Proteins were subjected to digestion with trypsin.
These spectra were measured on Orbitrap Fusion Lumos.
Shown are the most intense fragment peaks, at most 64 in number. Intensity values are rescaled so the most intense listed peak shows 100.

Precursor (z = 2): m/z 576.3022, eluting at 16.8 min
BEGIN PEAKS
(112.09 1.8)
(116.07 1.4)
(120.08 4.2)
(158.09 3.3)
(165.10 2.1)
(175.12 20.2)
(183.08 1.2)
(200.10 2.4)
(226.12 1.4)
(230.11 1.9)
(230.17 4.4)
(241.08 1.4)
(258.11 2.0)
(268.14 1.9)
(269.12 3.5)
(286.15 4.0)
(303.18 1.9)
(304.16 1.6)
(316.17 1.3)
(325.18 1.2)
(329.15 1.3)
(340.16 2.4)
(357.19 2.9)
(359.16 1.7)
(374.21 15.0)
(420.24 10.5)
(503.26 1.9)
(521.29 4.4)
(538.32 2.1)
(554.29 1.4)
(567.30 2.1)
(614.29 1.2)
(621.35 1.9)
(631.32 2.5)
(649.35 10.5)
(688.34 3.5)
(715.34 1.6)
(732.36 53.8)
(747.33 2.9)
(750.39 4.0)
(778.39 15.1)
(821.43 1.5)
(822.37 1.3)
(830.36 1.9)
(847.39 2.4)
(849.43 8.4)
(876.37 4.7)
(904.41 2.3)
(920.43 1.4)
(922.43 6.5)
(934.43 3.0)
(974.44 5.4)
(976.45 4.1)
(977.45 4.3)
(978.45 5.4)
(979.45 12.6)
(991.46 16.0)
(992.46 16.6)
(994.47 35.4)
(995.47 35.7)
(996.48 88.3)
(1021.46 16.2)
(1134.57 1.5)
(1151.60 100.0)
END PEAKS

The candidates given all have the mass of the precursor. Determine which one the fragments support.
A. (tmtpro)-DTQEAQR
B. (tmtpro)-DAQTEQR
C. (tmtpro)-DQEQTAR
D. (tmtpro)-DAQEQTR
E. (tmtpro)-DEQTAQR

Option A. Ion matches (b and y): 11 for A, 5 for B, 3 for C, 3 for D and 7 for E.

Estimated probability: 0.99
Assignments: imm. R-NH3 112.09 | y1-NH3 158.09 | y1 175.12 | y2-NH3 286.15 | y2 303.18 | int QEA 329.15 | y3-NH3 357.19 | int TQE 359.16 | y3 374.21 | b1 420.24 | y4 503.26 | b2 521.29 | p-H2O²⁺ 567.30 | y5-NH3 614.29 | a3 621.35 | y5 631.32 | b3 649.35 | y6-NH3 715.34 | y6 732.36 | a4 750.39 | b4 778.39 | a5 821.43 | b5 849.43 | p 1151.60